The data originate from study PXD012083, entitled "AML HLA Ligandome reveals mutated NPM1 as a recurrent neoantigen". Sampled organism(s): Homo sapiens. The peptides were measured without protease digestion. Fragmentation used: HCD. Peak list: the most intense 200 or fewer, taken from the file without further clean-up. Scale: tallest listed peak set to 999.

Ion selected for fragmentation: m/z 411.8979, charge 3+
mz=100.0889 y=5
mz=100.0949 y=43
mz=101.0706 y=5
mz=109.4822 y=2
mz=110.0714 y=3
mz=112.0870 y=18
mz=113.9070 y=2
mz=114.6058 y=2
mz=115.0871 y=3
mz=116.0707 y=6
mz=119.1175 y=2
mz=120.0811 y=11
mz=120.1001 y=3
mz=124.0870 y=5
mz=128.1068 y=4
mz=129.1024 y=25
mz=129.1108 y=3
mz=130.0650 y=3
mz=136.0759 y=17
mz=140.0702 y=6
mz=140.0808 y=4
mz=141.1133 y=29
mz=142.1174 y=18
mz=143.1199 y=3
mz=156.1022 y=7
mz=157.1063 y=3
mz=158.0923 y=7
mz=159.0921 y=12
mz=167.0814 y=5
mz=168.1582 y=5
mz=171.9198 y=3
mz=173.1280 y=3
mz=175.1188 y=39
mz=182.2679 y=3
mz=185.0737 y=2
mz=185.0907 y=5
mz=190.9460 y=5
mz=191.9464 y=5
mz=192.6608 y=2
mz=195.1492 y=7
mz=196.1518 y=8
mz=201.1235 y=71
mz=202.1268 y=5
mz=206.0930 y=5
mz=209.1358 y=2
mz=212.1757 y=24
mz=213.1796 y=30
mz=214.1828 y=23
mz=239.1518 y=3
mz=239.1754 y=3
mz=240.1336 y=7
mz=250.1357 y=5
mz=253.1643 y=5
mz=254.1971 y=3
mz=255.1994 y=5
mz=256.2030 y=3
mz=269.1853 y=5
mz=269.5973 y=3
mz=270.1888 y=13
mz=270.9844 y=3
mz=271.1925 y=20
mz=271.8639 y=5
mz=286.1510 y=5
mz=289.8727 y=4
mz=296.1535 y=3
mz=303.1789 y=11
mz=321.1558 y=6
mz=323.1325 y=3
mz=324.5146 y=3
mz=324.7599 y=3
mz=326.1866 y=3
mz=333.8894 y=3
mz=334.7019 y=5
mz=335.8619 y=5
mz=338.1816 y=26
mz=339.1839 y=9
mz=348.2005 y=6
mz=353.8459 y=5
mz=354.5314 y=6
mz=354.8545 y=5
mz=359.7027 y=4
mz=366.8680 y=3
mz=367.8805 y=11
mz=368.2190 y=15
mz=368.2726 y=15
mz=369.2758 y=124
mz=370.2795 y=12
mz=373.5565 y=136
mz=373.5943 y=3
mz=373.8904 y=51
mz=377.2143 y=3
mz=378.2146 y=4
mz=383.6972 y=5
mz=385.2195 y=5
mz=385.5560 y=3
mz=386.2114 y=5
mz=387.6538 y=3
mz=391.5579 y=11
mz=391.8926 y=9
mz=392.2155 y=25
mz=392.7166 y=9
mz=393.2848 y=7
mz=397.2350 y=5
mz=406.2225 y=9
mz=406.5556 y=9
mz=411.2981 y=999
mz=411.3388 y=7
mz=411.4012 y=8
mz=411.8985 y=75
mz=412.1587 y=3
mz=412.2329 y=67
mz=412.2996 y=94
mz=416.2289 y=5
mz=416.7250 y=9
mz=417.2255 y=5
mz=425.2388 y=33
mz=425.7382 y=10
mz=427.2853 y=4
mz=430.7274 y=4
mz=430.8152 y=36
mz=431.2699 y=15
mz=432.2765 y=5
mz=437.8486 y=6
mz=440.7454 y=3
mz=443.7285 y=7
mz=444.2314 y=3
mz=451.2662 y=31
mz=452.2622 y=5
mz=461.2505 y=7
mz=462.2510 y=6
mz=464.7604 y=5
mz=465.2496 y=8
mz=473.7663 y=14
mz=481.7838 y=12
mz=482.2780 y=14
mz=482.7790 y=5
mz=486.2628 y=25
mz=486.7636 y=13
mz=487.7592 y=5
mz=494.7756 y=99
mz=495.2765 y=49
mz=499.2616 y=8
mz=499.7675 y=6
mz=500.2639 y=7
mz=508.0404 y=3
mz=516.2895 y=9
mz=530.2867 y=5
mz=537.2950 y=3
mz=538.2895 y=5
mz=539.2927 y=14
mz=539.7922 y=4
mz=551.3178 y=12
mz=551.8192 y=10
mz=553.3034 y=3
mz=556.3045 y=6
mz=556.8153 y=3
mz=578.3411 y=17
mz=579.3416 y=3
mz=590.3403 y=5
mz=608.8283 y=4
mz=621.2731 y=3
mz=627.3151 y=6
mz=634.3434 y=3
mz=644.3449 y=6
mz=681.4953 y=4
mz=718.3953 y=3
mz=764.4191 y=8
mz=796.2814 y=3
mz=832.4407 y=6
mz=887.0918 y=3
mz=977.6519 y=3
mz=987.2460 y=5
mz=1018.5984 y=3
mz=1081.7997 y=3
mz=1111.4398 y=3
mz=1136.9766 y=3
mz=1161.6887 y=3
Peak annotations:
- 101.0706: imm Q
- 112.0870: imm R-NH3
- 136.0759: imm Y
- 158.0923: y1-NH3
- 175.1188: y1
- 201.1235: a2
- 202.1268: a2 isotope
- 250.1357: b4 2+
- 321.1558: y2-NH3
- 335.8619: y7 3+
- 338.1816: y2
- 339.1839: y2 isotope
- 359.7027: y5-NH3 2+
- 368.2190: y5 2+
- 373.5565: y8 3+
- 373.8904: y8 3+ isotope
- 383.6972: b6-NH3 2+
- 385.2195: b3
- 392.2155: b6 2+
- 392.7166: b6 2+ isotope
- 406.2225: precursor-NH3 3+
- 406.5556: precursor-NH3 3+ isotope
- 411.8985: precursor 3+
- 412.2329: precursor 3+ isotope
- 416.7250: y6-NH3 2+
- 417.2255: y6-NH3 2+ isotope
- 425.2388: y6 2+
- 425.7382: y6 2+ isotope
- 451.2662: y3
- 494.7756: y7-NH3 2+
- 495.2765: y7-NH3 2+ isotope
- 499.2616: b4
- 530.2867: b8 2+
- 551.3178: y8-NH3 2+
- 551.8192: y8-NH3 2+ isotope
- 590.3403: y4-NH3
- 627.3151: b5
- 718.3953: y5-NH3
- 832.4407: y6-NH3
Rank 1: DIRNQRIYR
Estimated confidence: 99%
PTMs: none
Mass error: -1.6 ppm
Intensity explained: 30%
From protein: Ras GTPase-activating-like protein IQGAP2 (IQGAP2, Q13576)
Position in protein: 1403-1411
Taxon: Homo sapiens
Neutral mass: 1232.672 Da